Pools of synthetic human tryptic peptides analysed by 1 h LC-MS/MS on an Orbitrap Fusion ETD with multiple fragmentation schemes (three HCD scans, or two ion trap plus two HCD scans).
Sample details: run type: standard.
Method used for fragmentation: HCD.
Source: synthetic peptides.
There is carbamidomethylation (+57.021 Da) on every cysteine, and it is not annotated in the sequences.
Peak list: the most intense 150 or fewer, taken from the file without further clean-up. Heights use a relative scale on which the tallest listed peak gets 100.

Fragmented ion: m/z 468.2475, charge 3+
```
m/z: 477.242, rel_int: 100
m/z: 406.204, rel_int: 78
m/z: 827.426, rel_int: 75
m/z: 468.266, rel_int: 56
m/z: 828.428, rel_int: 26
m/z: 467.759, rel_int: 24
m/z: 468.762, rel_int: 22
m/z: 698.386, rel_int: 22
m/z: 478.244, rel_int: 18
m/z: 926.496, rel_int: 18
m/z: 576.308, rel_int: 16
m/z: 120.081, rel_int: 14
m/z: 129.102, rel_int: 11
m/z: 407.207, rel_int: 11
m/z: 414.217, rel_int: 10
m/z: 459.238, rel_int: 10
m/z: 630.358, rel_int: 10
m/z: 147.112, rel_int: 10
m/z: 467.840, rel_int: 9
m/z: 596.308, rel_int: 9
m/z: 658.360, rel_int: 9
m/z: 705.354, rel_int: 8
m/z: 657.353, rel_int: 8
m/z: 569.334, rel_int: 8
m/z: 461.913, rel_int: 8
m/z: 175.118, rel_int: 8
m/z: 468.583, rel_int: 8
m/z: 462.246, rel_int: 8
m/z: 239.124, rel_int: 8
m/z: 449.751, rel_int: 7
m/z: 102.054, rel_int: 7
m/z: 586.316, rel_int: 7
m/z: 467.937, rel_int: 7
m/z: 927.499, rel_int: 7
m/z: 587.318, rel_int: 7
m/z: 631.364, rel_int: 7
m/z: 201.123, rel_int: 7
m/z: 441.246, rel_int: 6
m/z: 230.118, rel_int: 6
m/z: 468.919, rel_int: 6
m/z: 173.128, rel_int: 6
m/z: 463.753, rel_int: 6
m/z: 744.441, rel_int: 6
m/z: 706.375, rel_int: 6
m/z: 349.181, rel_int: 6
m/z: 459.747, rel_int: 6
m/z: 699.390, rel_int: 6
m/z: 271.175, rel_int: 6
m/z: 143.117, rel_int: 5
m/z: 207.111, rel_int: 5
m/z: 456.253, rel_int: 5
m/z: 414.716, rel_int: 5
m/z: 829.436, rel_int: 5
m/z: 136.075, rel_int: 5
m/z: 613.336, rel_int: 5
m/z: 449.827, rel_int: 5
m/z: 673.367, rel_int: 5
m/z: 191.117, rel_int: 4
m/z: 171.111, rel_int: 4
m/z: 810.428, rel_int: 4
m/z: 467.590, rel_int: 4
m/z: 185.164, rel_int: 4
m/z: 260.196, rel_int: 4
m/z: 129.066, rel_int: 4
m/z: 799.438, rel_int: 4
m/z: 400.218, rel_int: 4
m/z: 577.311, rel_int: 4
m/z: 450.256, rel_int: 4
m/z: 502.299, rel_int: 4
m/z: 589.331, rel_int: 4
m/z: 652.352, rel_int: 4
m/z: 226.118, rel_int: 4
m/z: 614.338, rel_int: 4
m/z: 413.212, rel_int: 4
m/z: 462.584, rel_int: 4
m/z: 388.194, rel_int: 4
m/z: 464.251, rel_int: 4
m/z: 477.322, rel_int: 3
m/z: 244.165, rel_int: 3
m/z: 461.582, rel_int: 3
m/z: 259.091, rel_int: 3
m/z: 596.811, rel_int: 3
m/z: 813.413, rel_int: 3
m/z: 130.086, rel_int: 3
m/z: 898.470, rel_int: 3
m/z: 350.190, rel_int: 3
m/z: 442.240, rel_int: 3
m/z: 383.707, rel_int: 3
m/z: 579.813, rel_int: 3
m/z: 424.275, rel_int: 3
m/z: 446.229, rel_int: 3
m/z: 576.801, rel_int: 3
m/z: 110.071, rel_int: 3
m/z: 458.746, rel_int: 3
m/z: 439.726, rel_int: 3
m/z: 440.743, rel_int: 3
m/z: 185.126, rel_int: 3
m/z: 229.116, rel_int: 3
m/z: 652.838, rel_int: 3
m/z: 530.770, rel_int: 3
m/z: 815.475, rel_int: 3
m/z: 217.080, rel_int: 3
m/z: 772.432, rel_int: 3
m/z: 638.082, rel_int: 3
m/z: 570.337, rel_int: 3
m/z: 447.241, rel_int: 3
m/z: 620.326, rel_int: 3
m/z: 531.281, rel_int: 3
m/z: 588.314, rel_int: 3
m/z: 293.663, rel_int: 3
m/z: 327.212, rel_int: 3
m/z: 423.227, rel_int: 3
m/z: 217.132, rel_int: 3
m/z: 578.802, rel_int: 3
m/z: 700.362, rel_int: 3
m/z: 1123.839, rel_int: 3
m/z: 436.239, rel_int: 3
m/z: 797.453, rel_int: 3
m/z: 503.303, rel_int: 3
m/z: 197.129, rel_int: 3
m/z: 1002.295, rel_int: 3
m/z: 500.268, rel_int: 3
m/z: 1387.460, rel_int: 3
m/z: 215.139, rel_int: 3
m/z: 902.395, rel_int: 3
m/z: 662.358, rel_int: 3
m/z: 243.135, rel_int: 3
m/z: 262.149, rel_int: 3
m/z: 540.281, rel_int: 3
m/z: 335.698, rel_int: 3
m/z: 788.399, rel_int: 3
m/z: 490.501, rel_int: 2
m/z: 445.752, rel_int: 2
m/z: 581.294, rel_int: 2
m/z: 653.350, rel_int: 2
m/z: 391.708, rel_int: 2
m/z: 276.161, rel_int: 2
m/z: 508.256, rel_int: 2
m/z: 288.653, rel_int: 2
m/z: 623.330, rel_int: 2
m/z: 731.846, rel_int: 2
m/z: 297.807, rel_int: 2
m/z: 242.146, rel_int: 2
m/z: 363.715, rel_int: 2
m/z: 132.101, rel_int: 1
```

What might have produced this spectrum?
GLRELEEVAGSSR, 99%

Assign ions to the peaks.
477.242 y(5), 406.204 y(4), 827.426 b(7), 828.428 b(7) isotope, 698.386 b(6), 478.244 y(5) isotope, 926.496 b(8), 576.308 y(6), 407.207 y(4) isotope, 414.217 b(7)++, 459.238 y(5)-H2O, 705.354 y(7), 569.334 b(5), 175.118 y(1), 239.124 y(5)++, 102.054 imm(E), 927.499 b(8) isotope, 201.123 EV-CO internal, 230.118 y(5)-H2O++, 463.753 b(8)++, 349.181 y(3), 699.390 b(6) isotope, 143.117 a(2), 456.253 b(4), 414.716 b(7)++ isotope, 829.436 b(7) 2nd isotope, 673.367 y(12)++, 171.111 b(2), 129.066 AG internal, 577.311 y(6) isotope, 388.194 y(4)-H2O, 464.251 b(8)++ isotope, 259.091 EE internal, 229.116 EV internal, 570.337 b(5) isotope, 327.212 b(3), 215.139 EL-CO internal, 243.135 EL internal, 262.149 y(2), 288.653 y(6)++